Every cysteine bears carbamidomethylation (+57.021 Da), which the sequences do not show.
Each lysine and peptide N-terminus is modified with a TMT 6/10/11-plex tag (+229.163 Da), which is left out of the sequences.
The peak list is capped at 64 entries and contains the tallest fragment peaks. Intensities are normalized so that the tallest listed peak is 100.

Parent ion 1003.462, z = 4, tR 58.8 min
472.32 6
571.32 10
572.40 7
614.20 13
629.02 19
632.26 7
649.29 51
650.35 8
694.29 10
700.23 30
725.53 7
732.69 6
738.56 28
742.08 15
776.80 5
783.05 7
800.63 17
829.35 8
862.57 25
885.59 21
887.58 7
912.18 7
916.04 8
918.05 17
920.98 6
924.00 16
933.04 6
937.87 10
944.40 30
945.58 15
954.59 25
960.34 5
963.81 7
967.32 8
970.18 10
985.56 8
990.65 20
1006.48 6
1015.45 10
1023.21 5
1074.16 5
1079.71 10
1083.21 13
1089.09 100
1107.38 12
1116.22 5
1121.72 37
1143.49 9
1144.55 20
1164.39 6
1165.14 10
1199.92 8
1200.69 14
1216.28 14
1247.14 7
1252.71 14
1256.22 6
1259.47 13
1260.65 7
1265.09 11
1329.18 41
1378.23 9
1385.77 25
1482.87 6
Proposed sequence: NQVEEDAEDS[Phospho]GEADDEEKPEIHKPGQNSF - very high
Modifications: phosphorylation on S10
Formula: C157[13C]12H260N40[15N]3O67P
Intensity explained: 64%
Protein match: WD repeat and HMG-box DNA-binding protein 1 (WDHD1, O75717)
Location: 859-887
Organism: Homo sapiens
Neutral mass: 4009.819 Da
Specificity: one end was not made by the enzyme
Order not shown by the fragments: N1-Q2, G11-E12, A13-D14, D15-K18, P19-E20, P24-F29
Annotation:
472.32 6 b2
571.32 10 b3
572.40 7 n/a
614.20 13 n/a
629.02 19 y9++
632.26 7 y6-NH3
649.29 51 y6
650.35 8 y6 13C
694.29 10 n/a
700.23 30 b4 or y14+++
725.53 7 n/a
732.69 6 n/a
738.56 28 y15+++
742.08 15 y11++
776.80 5 n/a
783.05 7 n/a
800.63 17 y17+++
829.35 8 b5
862.57 25 y19+++
885.59 21 n/a
887.58 7 n/a
912.18 7 n/a
916.04 8 n/a
918.05 17 y20+++
920.98 6 n/a
924.00 16 n/a
933.04 6 n/a
937.87 10 n/a
944.40 30 b6
945.58 15 b6 13C
954.59 25 n/a
960.34 5 n/a
963.81 7 n/a
967.32 8 n/a
970.18 10 n/a
985.56 8 n/a
990.65 20 n/a
1006.48 6 y7
1015.45 10 b7
1023.21 5 n/a
1074.16 5 n/a
1079.71 10 n/a
1083.21 13 n/a
1089.09 100 b23-H3PO4+++
1107.38 12 y15++
1116.22 5 n/a
1121.72 37 b23+++
1143.49 9 y8
1144.55 20 b8
1164.39 6 n/a
1165.14 10 n/a
1199.92 8 n/a
1200.69 14 n/a
1216.28 14 b18-H3PO4++
1247.14 7 n/a
1252.71 14 n/a
1256.22 6 n/a
1259.47 13 b9
1260.65 7 b9 13C
1265.09 11 n/a
1329.18 41 b20-H3PO4++
1378.23 9 b20++
1385.77 25 y10 or b21-H3PO4++
1482.87 6 y11

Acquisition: In terms of species, the sample is from Homo sapiens. Conditions of this sample: strain: HEK293T; material: cells; extract: phosphopeptide enrichment (Fe-NTA); fraction: 5. Digest: trypsin. Instrument: Orbitrap Fusion Lumos; fragmentation: CID. Fragment tolerance: 0.5 m/z.